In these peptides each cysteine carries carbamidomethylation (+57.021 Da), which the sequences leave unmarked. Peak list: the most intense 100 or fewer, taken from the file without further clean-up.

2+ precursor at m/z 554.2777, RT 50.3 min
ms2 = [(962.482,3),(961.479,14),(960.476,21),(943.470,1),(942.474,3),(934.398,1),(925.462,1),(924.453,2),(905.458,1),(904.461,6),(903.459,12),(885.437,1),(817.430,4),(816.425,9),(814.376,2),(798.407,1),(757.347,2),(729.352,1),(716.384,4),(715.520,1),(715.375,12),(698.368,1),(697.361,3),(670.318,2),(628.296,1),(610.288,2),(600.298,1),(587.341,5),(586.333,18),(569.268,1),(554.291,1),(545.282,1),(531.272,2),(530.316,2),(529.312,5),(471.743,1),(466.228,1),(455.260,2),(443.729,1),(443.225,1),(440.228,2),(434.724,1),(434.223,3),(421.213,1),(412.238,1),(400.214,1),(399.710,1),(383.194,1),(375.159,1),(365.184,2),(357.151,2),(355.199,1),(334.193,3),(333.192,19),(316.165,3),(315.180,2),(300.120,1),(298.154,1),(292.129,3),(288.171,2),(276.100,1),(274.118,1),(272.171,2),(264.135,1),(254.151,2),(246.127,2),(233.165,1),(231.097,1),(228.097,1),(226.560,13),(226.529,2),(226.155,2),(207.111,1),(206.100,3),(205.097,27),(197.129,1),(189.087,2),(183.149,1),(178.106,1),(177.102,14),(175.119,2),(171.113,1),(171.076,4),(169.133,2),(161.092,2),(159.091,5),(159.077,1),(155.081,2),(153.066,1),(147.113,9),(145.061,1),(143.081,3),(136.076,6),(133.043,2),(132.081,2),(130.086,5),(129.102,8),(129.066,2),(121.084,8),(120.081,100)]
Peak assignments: 147.11 is y1 +K; 333.19 is y2 +W; 529.31 is y4 +PV; 586.33 is y5 +G; 715.38 is y6 +E; 816.43 is y7 +T; 903.46 is y8 +S; 960.48 is y9 +G; 205.10 is b2 +FG; 292.13 is b3 +S; 129.10 is y1-H2O; 130.09 is y1-NH3; 315.18 is y2-H2O; 316.17 is y2-NH3; 697.36 is y6-H2O; 798.41 is y7-H2O; 399.71 is y7-H2O^2; 885.44 is y8-H2O; 443.23 is y8-H2O^2; 942.47 is y9-H2O; 274.12 is b3-H2O; 757.35 is b8-H2O; 177.10 is a2; 264.14 is a3; 145.06 is internal GS; 155.08 is internal GP; 161.09 is internal ST-CO; 169.13 is internal PV-CO; 171.08 is internal ST-H2O; 189.09 is internal ST; 197.13 is internal PV; 231.10 is internal TE; 254.15 is internal GPV; 383.19 is internal EGPV; 440.23 is internal GPVW; 120.08 is immonium F; 159.09 is immonium W; 121.08 is immonium F iso1; 178.11 is a2 iso1; 206.10 is b2 iso1; 334.19 is y2 iso1; 400.21 is y7-H2O^2 iso1; 443.73 is y8-H2O^2 iso1; 530.32 is y4 iso1; 587.34 is y5 iso1; 698.37 is y6-H2O iso1; 716.38 is y6 iso1; 817.43 is y7 iso1; 904.46 is y8 iso1; 905.46 is y8 iso2; 943.47 is y9-H2O iso1; 961.48 is y9 iso1; 962.48 is y9 iso2
Candidate: FGSTEGPVWK (99%)
Modifications: none; Mass error: +1.1 ppm; Backbone bonds with an ion: 8 of 9; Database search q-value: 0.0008; Protein: Fibronectin type-III domain-containing protein (CBS1_06750, A0ABX5QSF4); Position in protein: 631-640

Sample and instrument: The sample is from Fervidobacterium changbaicum. Conditions of this sample: strain: CBS-1; genome: CP026721. The peptides come from proteins digested with trypsin. These spectra were measured on Orbitrap Exploris 480.